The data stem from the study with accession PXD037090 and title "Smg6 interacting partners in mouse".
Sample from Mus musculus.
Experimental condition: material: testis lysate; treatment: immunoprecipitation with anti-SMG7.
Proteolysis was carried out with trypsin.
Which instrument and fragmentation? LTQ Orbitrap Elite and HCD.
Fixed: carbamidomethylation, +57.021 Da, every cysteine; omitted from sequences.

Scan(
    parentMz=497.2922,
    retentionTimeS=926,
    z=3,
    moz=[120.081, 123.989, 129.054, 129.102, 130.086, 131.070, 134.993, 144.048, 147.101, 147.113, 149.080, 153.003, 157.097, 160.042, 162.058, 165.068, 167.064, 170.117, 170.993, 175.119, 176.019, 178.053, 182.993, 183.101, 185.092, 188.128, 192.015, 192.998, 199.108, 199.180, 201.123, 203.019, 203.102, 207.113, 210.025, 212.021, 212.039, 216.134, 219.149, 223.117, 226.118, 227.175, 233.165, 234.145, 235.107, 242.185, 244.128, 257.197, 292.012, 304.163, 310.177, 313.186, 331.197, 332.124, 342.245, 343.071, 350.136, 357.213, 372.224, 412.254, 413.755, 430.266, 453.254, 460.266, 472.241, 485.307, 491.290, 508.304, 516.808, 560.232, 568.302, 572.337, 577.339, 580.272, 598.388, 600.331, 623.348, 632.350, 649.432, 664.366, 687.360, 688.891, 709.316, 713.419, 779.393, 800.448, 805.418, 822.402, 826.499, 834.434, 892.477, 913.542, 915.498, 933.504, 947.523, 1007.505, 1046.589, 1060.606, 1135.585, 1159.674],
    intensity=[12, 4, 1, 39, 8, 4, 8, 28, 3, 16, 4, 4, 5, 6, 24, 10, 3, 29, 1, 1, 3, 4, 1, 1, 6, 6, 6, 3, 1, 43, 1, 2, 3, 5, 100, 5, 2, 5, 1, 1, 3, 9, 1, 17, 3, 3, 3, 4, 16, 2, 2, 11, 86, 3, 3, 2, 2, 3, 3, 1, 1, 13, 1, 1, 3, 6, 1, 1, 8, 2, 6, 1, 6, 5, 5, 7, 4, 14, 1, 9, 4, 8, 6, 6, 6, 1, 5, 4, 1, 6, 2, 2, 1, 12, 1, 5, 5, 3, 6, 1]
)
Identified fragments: 147.113: y1, 234.145: y2, 331.197: y3, 430.266: y4, 577.339: y5, 664.366: y6, 779.393: y7, 892.477: y8, 1007.505: y9, 568.302: y10++, 632.350: y11++, 688.891: y12++, 227.175: b2, 242.185: b4++, 598.388: b5, 826.499: b7, 413.755: b7++, 913.542: b8, 1060.606: b9, 1159.674: b10, 129.102: y1-H2O, 130.086: y1-NH3, 216.134: y2-H2O, 313.186: y3-H2O, 157.097: y3-H2O++, 412.254: y4-H2O, 623.348: y11-H2O++, 199.180: a2, 491.290: precursor-H2O+++, 185.092: int. PS, 207.113: int. SF-CO, 235.107: int. SF, 244.128: int. KD, 257.197: int. KK, 332.124: int. DSF-H2O, 350.136: int. DSF, 357.213: int. KDI, 372.224: int. KKD, 472.241: int. KDID, 485.307: int. IKKD, 120.081: immonium F
Proposed sequence: IIKKDIDSFVPSK (0.99)
Modified residues: none | Error: -0.3 ppm | Explained intensity: 50% | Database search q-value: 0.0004 | Source protein: Dihydrolipoyllysine-residue acetyltransferase component of pyruvate dehydrogenase complex, mitochondrial (Dlat, Q8BMF4) | Location: 379-391 | Precursor neutral mass: 1488.855 Da